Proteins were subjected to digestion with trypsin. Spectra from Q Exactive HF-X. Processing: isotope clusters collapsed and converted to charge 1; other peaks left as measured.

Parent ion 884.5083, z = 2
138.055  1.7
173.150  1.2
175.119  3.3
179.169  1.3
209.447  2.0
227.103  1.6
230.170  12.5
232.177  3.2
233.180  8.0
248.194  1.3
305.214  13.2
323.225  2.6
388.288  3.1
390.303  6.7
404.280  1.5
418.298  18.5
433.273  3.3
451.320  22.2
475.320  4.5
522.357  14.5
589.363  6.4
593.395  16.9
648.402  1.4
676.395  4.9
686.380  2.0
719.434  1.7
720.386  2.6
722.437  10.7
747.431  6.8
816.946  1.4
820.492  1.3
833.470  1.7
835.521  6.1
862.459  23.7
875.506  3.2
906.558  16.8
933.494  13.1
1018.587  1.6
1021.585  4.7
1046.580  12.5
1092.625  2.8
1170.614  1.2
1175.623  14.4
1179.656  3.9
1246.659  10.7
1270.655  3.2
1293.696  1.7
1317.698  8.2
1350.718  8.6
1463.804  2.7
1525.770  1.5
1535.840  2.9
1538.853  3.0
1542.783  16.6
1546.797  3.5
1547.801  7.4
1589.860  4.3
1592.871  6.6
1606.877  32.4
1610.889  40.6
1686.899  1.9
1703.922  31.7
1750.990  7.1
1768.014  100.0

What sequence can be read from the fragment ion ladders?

Since the precursor at m/z 884.5083 has charge 2+, its neutral mass is 1767.002 Da.

y series read C-terminus first; origin at water plus a proton (19.018):
y1 451.320: +432.302 = K(+304.21)
y2 522.357: +71.037 = A
y3 593.395: +71.038 = A
y4 722.437: +129.042 = E
y5 835.521: +113.084 = L/I
y6 906.558: +71.037 = A
y7 1021.585: +115.027 = D
y8 1092.625: +71.040 = A
y9 1179.656: +87.031 = S
y10 1293.696: +114.040 = N
y11 1350.718: +57.022 = G
Last y ion to whole peptide (MH+): 417.29 = L/I with the terminal +304.21

The b ladder begins at 1.007 (a proton) and is read from the N-terminus:
b1 418.298: +417.291 = L/I with the terminal +304.21
b2 475.320: +57.022 = G
b3 589.363: +114.043 = N
b4 676.395: +87.032 = S
b5 747.431: +71.036 = A
b6 862.459: +115.028 = D
b7 933.494: +71.035 = A
b8 1046.580: +113.086 = L/I
b9 1175.623: +129.043 = E
b10 1246.659: +71.036 = A
b11 1317.698: +71.039 = A
The last b ion falls 432.30 short of MH+ minus water, which corresponds to K(+304.21)

Spectrum assigned to (+304.21)-LGNSADALEAAK(+304.21) (calc. 1767.002 Da). Caveat: nothing in these steps tells L from I.

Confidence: confident
What each peak is:
y1+ 451.32
y2+ 522.36
y3+ 593.40
y4+ 722.44
y5+ 835.52
y6+ 906.56
y7+ 1021.59
y8+ 1092.63
y9+ 1179.66
y10+ 1293.70
y11+ 1350.72
b1+ 418.30
b2+ 475.32
b3+ 589.36
b4+ 676.40
b5+ 747.43
b6+ 862.46
b7+ 933.49
b8+ 1046.58
b9+ 1175.62
b10+ 1246.66
b11+ 1317.70
a1+ 390.30
a4+ 648.40
a5+ 719.43
a8+ 1018.59
parent-H2O++ 875.51
parent+ 1768.01
whole tag 305.21